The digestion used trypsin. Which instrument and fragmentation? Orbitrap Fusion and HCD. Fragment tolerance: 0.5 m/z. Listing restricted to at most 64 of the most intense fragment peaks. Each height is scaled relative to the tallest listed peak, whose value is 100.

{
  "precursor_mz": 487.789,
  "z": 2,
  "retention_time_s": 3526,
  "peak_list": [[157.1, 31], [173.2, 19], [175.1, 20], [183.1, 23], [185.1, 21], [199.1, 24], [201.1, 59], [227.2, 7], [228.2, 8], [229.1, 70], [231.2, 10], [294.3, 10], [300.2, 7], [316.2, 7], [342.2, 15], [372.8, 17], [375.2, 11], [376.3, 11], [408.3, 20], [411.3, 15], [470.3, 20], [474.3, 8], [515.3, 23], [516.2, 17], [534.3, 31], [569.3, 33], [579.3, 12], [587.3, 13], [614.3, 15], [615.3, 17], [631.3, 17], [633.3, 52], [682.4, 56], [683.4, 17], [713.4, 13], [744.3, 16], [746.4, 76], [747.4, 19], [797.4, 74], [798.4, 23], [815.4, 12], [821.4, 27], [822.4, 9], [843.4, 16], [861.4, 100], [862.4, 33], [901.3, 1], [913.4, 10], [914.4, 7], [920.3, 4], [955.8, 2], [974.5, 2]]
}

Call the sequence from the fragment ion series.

With a charge of 2+, the precursor at m/z 487.789 amounts to 973.563 Da as a neutral molecule.

y series (read from the C-terminus; start 19.018, water plus a proton):
y2 231.2: +212.2 = a gap, perhaps D + P, or L/I + V
y4 534.3: +303.1 = a gap, perhaps F + R, or M(+15.99) + R
y5 633.3: +99.0 = V
y6 746.4: +113.1 = L/I
y7 861.4: +115.0 = D
Delta (MH+ - last y): 113.2 = L/I

b series | from N-terminus | start H+ (1.007):
b2 229.1: +228.1 = a gap, perhaps D + L/I, or E + V, or M + P, or N + N
b3 342.2: +113.1 = L/I
b? 744.3: +402.1 = a stretch of undetermined residues
b? 843.4: +99.1 = V
Between the last b ion and the whole peptide (MH+ - H2O): 113.2 = L/I

Sequence with mass gaps: LDLV(303.1 Da)VL. L stands for leucine or isoleucine, which have the same mass.

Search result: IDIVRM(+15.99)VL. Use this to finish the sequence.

303.1 Da is RM(+15.99), whose residues add up to 303.137.
The whole peptide comes to 973.563 Da, against 973.563 measured.

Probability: 99%
Ions assigned: 231.2 = y2; 534.3 = y4; 633.3 = y5; 746.4 = y6; 861.4 = y7; 229.1 = b2; 342.2 = b3; 744.3 = b6; 372.8 = b6 2+; 843.4 = b7; 615.3 = y5-H2O; 579.3 = b5-H2O; 201.1 = a2; 815.4 = a7; 747.4 = y6 isotope; 862.4 = y7 isotope